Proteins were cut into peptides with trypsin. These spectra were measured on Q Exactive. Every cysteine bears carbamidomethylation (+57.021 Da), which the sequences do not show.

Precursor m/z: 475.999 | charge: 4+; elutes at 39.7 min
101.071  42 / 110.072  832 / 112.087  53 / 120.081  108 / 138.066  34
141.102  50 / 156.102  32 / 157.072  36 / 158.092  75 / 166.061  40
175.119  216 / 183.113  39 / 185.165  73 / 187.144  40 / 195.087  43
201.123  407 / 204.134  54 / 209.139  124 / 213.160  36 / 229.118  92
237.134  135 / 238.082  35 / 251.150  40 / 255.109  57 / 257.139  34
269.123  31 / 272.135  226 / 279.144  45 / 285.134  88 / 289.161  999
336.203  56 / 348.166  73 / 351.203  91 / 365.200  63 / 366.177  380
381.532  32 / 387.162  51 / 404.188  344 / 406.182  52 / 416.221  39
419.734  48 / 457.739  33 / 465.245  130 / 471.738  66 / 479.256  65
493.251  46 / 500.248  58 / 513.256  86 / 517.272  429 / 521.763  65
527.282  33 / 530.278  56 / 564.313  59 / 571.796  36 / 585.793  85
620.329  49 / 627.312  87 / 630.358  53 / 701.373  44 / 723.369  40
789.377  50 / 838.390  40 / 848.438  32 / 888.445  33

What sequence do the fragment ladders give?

The precursor has m/z 475.999 and charge 4+, which gives a neutral mass of 1899.967 Da.

The y series is read from the C-terminus and starts from water plus a proton (19.018):
y1 175.119: +156.101 = R
y2 289.161: +114.042 = N
y3 404.188: +115.027 = D
y4 517.272: +113.084 = L/I
y5 630.358: +113.086 = L/I
Delta mass, final y ion to intact peptide (MH+): 1270.62 = residues left unassigned

b ladder, starting at 1.007 for a proton, read from the N-terminus:
b2 229.118: +228.111 = tentatively D + L/I, or E + V, or M + P, order unknown
b3 366.177: +137.059 = H
b4 465.245: +99.068 = V
b5 564.313: +99.068 = V
b6 701.373: +137.060 = H
b7 848.438: +147.065 = F

Given the precursor mass, the b ion at 848.438 and the y ion at 630.358 break bonds that are 423.19 apart: residues left unassigned

Combined: [228.111]HVVHF[423.19]LLDNR. These steps give only the mass of each gap. L is written for L/I.

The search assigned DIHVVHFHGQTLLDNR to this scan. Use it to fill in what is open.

The gap of 228.111 is DI, calculated 228.111.
The gap of 423.19 is HGQT, calculated 423.187.
Its calculated mass is 1899.970 Da, and the precursor gives 1899.967.

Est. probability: 0.99
Identified fragments: 101.071 -> imm Q; 110.072 -> imm H; 112.087 -> imm R-NH3; 120.081 -> imm F; 158.092 -> y1-NH3+; 175.119 -> y1+; 195.087 -> internal-HG; 201.123 -> a2+; 209.139 -> internal-HV-CO; 229.118 -> b2+; 237.134 -> internal-HV; 251.150 -> internal-IH; 257.139 -> internal-HF-CO; 272.135 -> y2-NH3+; 285.134 -> internal-HF; 289.161 -> y2+; 336.203 -> internal-HVV; 348.166 -> b3-H2O+; 366.177 -> b3+; 387.162 -> y3-NH3+; 404.188 -> y3+; 465.245 -> b4+; 471.738 -> prec-NH3++++; 493.251 -> b8++; 500.248 -> y4-NH3+; 517.272 -> y4+; 521.763 -> b9++; 564.313 -> b5+; 585.793 -> b10++; 627.312 -> b11-H2O++; 630.358 -> y5+; 701.373 -> b6+; 848.438 -> b7+